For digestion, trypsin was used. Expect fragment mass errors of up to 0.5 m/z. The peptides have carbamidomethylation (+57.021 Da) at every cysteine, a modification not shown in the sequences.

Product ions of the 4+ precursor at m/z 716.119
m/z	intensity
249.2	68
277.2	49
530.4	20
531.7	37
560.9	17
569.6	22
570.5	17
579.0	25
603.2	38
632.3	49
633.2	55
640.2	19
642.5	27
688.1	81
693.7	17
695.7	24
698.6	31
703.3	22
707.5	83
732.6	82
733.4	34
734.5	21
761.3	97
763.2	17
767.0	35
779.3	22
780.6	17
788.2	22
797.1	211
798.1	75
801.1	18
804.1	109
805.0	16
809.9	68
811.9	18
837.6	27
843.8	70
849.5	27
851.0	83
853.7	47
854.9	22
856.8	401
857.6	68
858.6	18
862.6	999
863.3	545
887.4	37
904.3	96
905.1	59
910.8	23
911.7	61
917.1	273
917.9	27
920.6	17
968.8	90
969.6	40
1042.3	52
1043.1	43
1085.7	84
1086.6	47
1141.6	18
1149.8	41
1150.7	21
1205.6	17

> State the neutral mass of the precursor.
2860.447 Da, obtained as 4 × (m/z − 1.00728).

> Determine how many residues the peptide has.
Residues: 24.

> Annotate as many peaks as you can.
530.4 = y4, 732.6 = y12^2, 797.1 = y13^2 +E, 853.7 = y14^2 +I, 904.3 = y15^2 +T, 968.8 = y16^2 +E, 1042.3 = y17^2 +F, 1085.7 = y18^2 +S, 1149.8 = y19^2 +Q, 862.6 = y22^3 +GTE, 917.1 = y23^3 +Y, 277.2 = b2 +LY, 779.3 = b7, 849.5 = b15^2, 761.3 = b7-H2O, 249.2 = a2

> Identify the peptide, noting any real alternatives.
LYGTEQSFETIESLVYKEVDNIRK
Posterior probability: 99%